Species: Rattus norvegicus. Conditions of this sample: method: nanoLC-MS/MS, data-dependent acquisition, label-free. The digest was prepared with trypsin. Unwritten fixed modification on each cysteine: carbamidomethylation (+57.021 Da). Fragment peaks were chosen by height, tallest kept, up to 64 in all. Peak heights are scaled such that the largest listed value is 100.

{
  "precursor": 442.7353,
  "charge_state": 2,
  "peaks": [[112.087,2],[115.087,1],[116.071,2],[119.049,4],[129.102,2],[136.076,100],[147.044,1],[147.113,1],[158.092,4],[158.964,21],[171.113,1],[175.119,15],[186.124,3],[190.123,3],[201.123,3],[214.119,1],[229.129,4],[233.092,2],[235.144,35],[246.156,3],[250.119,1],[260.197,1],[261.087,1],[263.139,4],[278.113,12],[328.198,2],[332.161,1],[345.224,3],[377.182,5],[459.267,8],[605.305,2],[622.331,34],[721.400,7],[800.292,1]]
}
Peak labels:
y1+ +R: 175.12
y2+ +A: 246.16
y3+ +V: 345.22
y4+ +N: 459.27
y5+ +Y: 622.33
y6+ +V: 721.40
b2+ +YV: 263.14
y1-NH3+: 158.09
y2-NH3+: 229.13
y3-NH3+: 328.20
y5-NH3+: 605.31
a2+: 235.14
int(VA): 171.11
int(NV-CO): 186.12
int(NV): 214.12
int(YN-CO): 250.12
int(YN): 278.11
int(VYN): 377.18
imm R-NH3: 112.09
imm Y: 136.08
Proposed peptide: YVYNVAR (very strong, 99%)
Matched intensity: 84%
Bonds covered: 6 of 6
Protein's organism: Rattus norvegicus
Peptide ends: one end was not made by the enzyme
Order taken from the database: none